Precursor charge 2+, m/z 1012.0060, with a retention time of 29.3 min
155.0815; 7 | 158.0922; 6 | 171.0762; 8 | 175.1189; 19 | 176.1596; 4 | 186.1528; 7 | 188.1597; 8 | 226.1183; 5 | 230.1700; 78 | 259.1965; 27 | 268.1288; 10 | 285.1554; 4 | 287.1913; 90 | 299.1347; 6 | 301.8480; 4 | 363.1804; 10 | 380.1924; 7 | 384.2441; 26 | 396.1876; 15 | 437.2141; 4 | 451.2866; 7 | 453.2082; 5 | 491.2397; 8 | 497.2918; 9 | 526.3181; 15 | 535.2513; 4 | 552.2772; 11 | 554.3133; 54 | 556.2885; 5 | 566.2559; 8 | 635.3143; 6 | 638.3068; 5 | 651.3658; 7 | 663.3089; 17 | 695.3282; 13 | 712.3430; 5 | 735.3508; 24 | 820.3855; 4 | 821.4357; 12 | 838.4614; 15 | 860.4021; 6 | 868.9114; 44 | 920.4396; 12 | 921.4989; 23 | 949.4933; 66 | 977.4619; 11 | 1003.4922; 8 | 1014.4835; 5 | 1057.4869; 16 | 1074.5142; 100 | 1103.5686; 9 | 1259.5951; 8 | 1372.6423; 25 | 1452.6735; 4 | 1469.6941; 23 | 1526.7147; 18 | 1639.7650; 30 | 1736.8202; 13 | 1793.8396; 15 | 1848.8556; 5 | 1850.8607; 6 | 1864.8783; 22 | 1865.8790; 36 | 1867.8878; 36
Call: [TMT6plex]-GPP[Oxidation]GPP[Oxidation]GQPGPQGFQGMR
Estimated probability: 90%
Alternatives: n/a
Modified residues: a TMT 6/10/11-plex tag on the N-terminus, oxidation on P3 and oxidation on P6
Elemental formula: C85[13C]4H136N25[15N]O26S
Calculated mass: 2021.9944 Da
Explained intensity: 80%
Bond coverage: 15 of 17
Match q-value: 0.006
Precursor neutral mass: 2021.997 Da
Order taken from the database: P11-Q12, G16-M17
Peak assignments:
- int GP, 155.08
- y1-NH3, 158.09
- int P[Oxidation]G, 171.08
- y1, 175.12
- int QP, 226.12
- tag ion, 230.17
- a1, 259.20
- int PP[Oxidation]G, 268.13
- b1, 287.19
- int P[Oxidation]GQ, 299.13
- y3, 363.18
- int QPGP, 380.19
- b2, 384.24
- int PP[Oxidation]GQ, 396.19
- int PGPQG, 437.21
- int P[Oxidation]GQPG, 453.21
- y4, 491.24
- b3, 497.29
- a4, 526.32
- int PP[Oxidation]GPP[Oxidation]G, 535.25
- b4, 554.31
- int P[Oxidation]GPP[Oxidation]GQ, 566.26
- y5, 638.31
- b5, 651.37
- y6, 695.33
- y14++, 735.35
- y16++, 820.39
- b7, 821.44
- y17-NH3++, 860.40
- y17++, 868.91
- y8, 920.44
- a8, 921.50
- b8, 949.49
- y9, 977.46
- prec-NH3++, 1003.49
- y10-NH3, 1057.49
- y10, 1074.51
- b10, 1103.57
- y12, 1259.60
- y13, 1372.64
- y14-NH3, 1452.67
- y14, 1469.69
- y15, 1526.71
- y16, 1639.77
- y17, 1736.82

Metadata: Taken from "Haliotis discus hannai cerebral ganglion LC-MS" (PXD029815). Sampled organism(s): Haliotis discus hannai. Conditions of this sample: run type: fraction series; material: cerebral ganglion; time of day: 00:00 (group D) and 12:00 (group L) mixed in TMT set. Enzyme used for proteolysis: trypsin. These are HCD spectra acquired on LTQ FT.